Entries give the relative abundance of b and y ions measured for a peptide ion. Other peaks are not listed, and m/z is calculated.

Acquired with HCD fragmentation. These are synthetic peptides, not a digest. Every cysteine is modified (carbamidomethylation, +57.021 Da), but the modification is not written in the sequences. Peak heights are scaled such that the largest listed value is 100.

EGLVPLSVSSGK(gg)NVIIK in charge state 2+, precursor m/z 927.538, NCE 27
147.113		4.00 [y1+]
187.071		6.00 [b2+]
260.197		5.00 [y2+]
300.155		46.00 [b3+]
373.281		3.00 [y3+]
399.224		12.00 [b4+]
496.277		2.00 [b5+]
586.392		2.00 [y5+]
623.362		4.00 [y11++]
679.904		2.00 [y12++]
696.393		3.00 [b7+]
728.430		100.00 [y13++]
777.964		9.00 [y14++]
885.552		3.00 [y7+]
972.584		9.00 [y8+]
1059.616		24.00 [y9+]
1158.684		9.00 [y10+]
1245.716		13.00 [y11+]
1358.800		2.00 [y12+]
1455.853		73.00 [y13+]
1594.880		2.00 [b15+]

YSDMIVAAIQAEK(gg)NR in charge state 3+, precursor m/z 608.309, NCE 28
175.119		9.00 [y1+]
251.103		21.00 [b2+]
289.162		10.00 [y2+]
366.130		35.01 [b3+]
430.223		11.00 [y6++]
486.765		14.00 [y7++]
497.170		7.00 [b4+]
522.283		10.00 [y8++]
531.300		24.00 [y3+]
557.802		16.00 [y9++]
607.336		26.00 [y10++]
610.254		9.00 [b5+]
660.342		47.00 [y4+]
663.878		10.00 [y11++]
709.323		10.00 [b6+]
729.398		4.00 [y12++]
731.379		91.02 [y5+]
780.360		16.00 [b7+]
786.912		17.00 [y13++]
830.428		12.00 [y14++]
851.397		22.00 [b8+]
859.438		100.00 [y6+]
972.522		34.01 [y7+]
1043.559		26.00 [y8+]
1114.596		31.01 [y9+]
1213.665		13.00 [y10+]

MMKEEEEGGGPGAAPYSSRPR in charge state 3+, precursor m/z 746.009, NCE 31
175.119		5.00 [y1+]
263.088		6.00 [b2+]
272.172		10.00 [y2+]
391.183		3.00 [b3+]
431.730		20.00 [y7++]
467.249		7.00 [y8++]
520.226		16.00 [b4+]
579.804		12.00 [y11++]
602.337		3.00 [y5+]
608.315		7.00 [y12++]
636.826		8.00 [y13++]
649.268		7.00 [b5+]
665.337		50.00 [y14++]
729.858		49.00 [y15++]
765.400		2.00 [y6+]
778.311		3.00 [b6+]
794.379		35.01 [y16++]
858.900		58.98 [y17++]
862.453		17.00 [y7+]
907.354		2.00 [b7+]
923.422		100.00 [y18++]
933.490		4.00 [y8+]
987.469		58.01 [y19++]
1052.990		15.00 [y20++]
1458.708		3.00 [y15+]

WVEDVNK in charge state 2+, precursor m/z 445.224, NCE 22
147.113		3.00 [y1+]
261.156		5.00 [y2+]
286.155		24.00 [b2+]
360.224		7.00 [y3+]
415.198		1.00 [b3+]
475.251		11.00 [y4+]
530.225		2.00 [b4+]
604.294		100.00 [y5+]
703.362		38.99 [y6+]

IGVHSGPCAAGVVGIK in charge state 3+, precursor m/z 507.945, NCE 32
147.113		22.00 [y1+]
171.113		7.00 [b2+]
258.181		2.00 [y5++]
260.197		9.00 [y2+]
270.181		2.00 [b3+]
276.150		5.00 [b6++]
317.218		37.99 [y3+]
322.211		3.00 [y7++]
324.677		4.00 [b7++]
404.692		15.00 [b8++]
407.240		8.00 [b4+]
416.287		40.99 [y4+]
440.211		8.00 [b9++]
475.729		2.00 [b10++]
486.271		8.00 [y10++]
494.272		6.00 [b5+]
504.240		2.00 [b11++]
515.355		12.00 [y5+]
551.294		25.00 [b6+]
558.298		1.00 [y12++]
572.377		100.00 [y6+]
626.827		15.00 [y13++]
643.414		75.98 [y7+]
648.346		7.00 [b7+]
704.872		68.99 [y15++]
714.451		50.00 [y8+]
808.377		18.01 [b8+]
874.482		9.00 [y9+]
879.414		17.00 [b9+]
950.451		1.00 [b10+]
971.534		3.00 [y10+]
1007.473		8.00 [b11+]
1028.556		6.00 [y11+]
1106.541		1.00 [b12+]
1115.588		7.00 [y12+]
1262.631		1.00 [b14+]

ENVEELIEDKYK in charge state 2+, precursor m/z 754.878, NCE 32
147.113		12.00 [y1+]
244.093		100.00 [b2+]
310.176		22.00 [y2+]
343.161		26.00 [b3+]
438.271		30.00 [y3+]
472.204		10.00 [b4+]
519.279		2.00 [y8++]
553.298		27.00 [y4+]
583.801		6.00 [y9++]
600.293		2.00 [b10++]
601.246		7.00 [b5+]
633.335		9.00 [y10++]
682.341		49.00 [y5+]
690.356		4.00 [y11++]
714.330		7.00 [b6+]
795.425		54.98 [y6+]
827.415		2.00 [b7+]
908.509		52.00 [y7+]
1037.551		50.98 [y8+]
1166.594		62.01 [y9+]
1265.662		21.00 [y10+]
1362.642		1.00 [b11+]

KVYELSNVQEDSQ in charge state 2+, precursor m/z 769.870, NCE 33
147.076		100.00 [y1+]
228.171		7.00 [b2+]
234.108		83.01 [y2+]
349.135		12.00 [y3+]
391.234		10.00 [b3+]
467.256		4.00 [b8++]
478.178		10.00 [y4+]
520.277		14.00 [b4+]
595.806		2.00 [b10++]
606.237		14.00 [y5+]
633.361		30.00 [b5+]
705.305		2.00 [y6+]
720.393		13.00 [b6+]
834.436		28.00 [b7+]
933.504		42.99 [b8+]
1061.563		22.00 [b9+]
1190.605		10.00 [b10+]
1305.632		15.00 [b11+]
1392.664		6.00 [b12+]

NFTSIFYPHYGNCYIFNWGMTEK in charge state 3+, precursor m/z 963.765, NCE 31
147.113		20.00 [y1+]
189.105		9.00 [y3++]
262.119		100.00 [b2+]
276.155		14.00 [y2+]
363.166		26.00 [b3+]
377.203		35.01 [y3+]
508.244		12.00 [y4+]
565.265		58.98 [y5+]
751.344		46.00 [y6+]
865.387		32.01 [y7+]
960.414		18.99 [y15++]
1008.940		72.02 [y16++]
1012.456		64.01 [y8+]
1090.472		15.00 [y17++]
1125.540		18.01 [y9+]
1164.006		10.00 [y18++]
1264.064		12.00 [y20++]
1288.603		14.00 [y10+]
1314.588		11.00 [y21++]
1619.698		30.00 [y13+]
1782.761		18.01 [y14+]

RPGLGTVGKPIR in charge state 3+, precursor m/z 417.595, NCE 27
175.119		10.00 [y1+]
193.132		8.00 [y3++]
241.148		1.00 [b5++]
254.161		1.00 [b2+]
257.179		3.00 [y4++]
285.690		11.00 [y5++]
288.203		2.00 [y2+]
291.672		5.00 [b6++]
311.183		3.00 [b3+]
335.224		9.00 [y6++]
341.206		1.00 [b7++]
385.256		100.00 [y3+]
385.748		3.00 [y7++]
414.259		3.00 [y8++]
424.267		5.00 [b4+]
433.764		2.00 [b9++]
481.288		15.00 [b5+]
482.290		4.00 [b10++]
499.311		1.00 [y10++]
513.351		8.00 [y4+]
538.832		2.00 [b11++]
547.838		8.00 [y11++]
570.372		68.02 [y5+]
582.336		49.00 [b6+]
669.441		10.00 [y6+]
681.404		23.00 [b7+]
738.426		24.00 [b8+]
827.510		1.00 [y8+]
866.521		3.00 [b9+]

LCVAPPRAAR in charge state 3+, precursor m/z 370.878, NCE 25
175.119		5.00 [y1+]
274.122		12.00 [b2+]
334.204		23.00 [y6++]
369.722		35.01 [y7++]
373.190		1.00 [b3+]
419.256		100.00 [y8++]
499.272		79.98 [y9++]
667.400		3.00 [y6+]

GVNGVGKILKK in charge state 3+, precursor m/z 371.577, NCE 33
147.113		97.02 [y1+]
157.097		56.01 [b2+]
271.140		49.00 [b3+]
275.208		48.00 [y2+]
315.239		2.00 [y5++]
328.162		9.00 [b4+]
343.750		21.00 [y6++]
388.292		37.99 [y3+]
393.284		12.00 [y7++]
421.795		42.99 [y8++]
478.816		32.01 [y9++]
501.376		39.99 [y4+]
629.471		9.00 [y5+]
686.492		100.00 [y6+]
785.561		17.00 [y7+]
842.582		13.00 [y8+]

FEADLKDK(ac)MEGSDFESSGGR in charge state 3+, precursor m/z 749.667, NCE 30
175.119		6.00 [y1+]
232.140		4.00 [y2+]
277.118		89.01 [b2+]
289.162		10.00 [y3+]
348.155		16.00 [b3+]
370.172		5.00 [y7++]
376.194		21.00 [y4+]
463.226		64.01 [y5+]
495.251		13.00 [b8++]
592.269		66.02 [y6+]
625.292		4.00 [b10++]
739.337		66.99 [y7+]
754.832		4.00 [b13++]
819.388		6.00 [b7+]
836.368		36.01 [y15++]
854.364		49.00 [y8+]
892.910		42.99 [y16++]
941.396		25.00 [y9+]
950.423		29.00 [y17++]
985.942		100.00 [y18++]
989.494		24.00 [b8+]
998.417		89.01 [y10+]
1050.463		18.01 [y19++]
1120.534		12.00 [b9+]
1127.460		52.98 [y11+]
1249.577		4.00 [b10+]
1258.500		23.00 [y12+]
1428.606		13.00 [y13+]
1543.633		18.01 [y14+]

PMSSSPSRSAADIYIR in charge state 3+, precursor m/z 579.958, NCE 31
175.119		5.00 [y1+]
229.101		8.00 [b2+]
316.133		2.00 [b3+]
564.350		13.00 [y4+]
624.838		8.00 [y11++]
668.354		6.00 [y12++]
711.870		14.00 [y13++]
755.386		100.00 [y14++]
820.907		60.01 [y15++]
908.484		3.00 [y8+]